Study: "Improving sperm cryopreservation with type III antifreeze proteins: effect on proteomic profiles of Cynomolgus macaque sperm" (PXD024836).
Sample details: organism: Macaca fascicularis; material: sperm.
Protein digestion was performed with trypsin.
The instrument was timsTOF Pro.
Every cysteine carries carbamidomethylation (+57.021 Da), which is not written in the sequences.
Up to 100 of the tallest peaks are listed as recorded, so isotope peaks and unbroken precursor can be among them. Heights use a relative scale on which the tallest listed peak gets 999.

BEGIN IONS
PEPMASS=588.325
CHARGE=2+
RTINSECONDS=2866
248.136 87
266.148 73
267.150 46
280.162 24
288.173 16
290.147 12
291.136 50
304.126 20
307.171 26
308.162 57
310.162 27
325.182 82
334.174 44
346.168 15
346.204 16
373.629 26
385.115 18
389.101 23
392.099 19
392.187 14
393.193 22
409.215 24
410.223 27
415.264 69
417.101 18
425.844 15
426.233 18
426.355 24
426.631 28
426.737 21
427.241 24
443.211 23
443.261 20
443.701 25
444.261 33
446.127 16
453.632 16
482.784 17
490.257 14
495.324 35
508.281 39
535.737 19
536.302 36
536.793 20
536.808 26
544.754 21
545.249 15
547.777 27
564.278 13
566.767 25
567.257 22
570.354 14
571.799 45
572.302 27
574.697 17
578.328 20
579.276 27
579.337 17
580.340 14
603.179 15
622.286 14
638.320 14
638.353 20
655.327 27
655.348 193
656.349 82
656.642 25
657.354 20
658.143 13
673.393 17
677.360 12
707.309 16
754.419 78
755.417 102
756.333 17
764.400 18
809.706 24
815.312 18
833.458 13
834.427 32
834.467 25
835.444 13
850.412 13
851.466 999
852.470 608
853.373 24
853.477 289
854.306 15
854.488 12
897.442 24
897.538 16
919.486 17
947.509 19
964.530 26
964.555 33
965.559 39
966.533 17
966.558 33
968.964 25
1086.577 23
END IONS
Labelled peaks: b3-H2O (307.171), b3-NH3 (308.162), b3 (325.182), int. VYA (334.174), y3-NH3 (392.187), y3 (409.215), y7 2+ (426.233), int. PVFV (443.261), y8 2+ (482.784), y4 (508.281), y5-NH3 (638.320), y5 (655.348), y5 13C (656.349), y5 13C2 (657.354), int. PVFVYA (677.360), y6 (754.419), y7-NH3 (834.427), y7 (851.466), y7 13C (852.470), y7 13C2 (853.477), y7 13C3 (854.488), y8-NH3 (947.509), y8 (964.555), y8 13C (965.559), y8 13C2 (966.558)
Assignment: NPLPVFVYAR
Probability: 99%
Molecular formula: C57H86N14O13
Calculated monoisotopic mass: 1174.6499 Da
Matched intensity: 60%
Bonds covered: 6 of 9
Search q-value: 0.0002
Residues whose order the peaks leave open: N1-P2, Y8-R10